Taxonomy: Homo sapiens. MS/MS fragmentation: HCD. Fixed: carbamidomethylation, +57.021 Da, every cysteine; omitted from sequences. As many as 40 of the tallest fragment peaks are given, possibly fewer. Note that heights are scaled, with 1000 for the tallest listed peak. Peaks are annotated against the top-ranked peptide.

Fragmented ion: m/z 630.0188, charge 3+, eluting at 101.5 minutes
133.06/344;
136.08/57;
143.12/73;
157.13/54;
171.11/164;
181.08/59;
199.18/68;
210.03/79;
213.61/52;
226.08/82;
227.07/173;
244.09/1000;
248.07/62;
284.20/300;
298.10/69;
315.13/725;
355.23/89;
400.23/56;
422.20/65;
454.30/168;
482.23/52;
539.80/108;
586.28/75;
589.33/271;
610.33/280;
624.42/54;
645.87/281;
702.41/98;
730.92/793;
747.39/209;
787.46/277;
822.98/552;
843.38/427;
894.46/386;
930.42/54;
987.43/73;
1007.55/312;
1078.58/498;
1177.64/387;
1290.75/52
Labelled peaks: 482.23 [y4] | 610.33 [y5 +K] | 747.39 [y6 +H] | 894.46 [y7 +F] | 1007.55 [y8 +I] | 1078.58 [y9 +A] | 539.80 [y9²⁺] | 1177.64 [y10 +V] | 589.33 [y10²⁺] | 645.87 [y11²⁺ +L] | 702.41 [y12²⁺ +L] | 730.92 [y13²⁺ +G] | 787.46 [y14²⁺ +I] | 822.98 [y15²⁺ +A] | 244.09 [b2 +DQ] | 315.13 [b3 +A] | 226.08 [b2-H2O] | 227.07 [b2-NH3] | 298.10 [b3-NH3] | 143.12 [int. IG-CO] | 171.11 [int. IG] | 284.20 [int. IGL] | 355.23 [int. AIGL] | 136.08 [immonium Y]
Top candidate: DQAIGLLVAIFHKYSGR (very high, 99%)
Formula: C87H138N24O23; Precursor mass error: -1.1 ppm; Cleavages seen: 12 of 16; Measured neutral mass: 1887.035 Da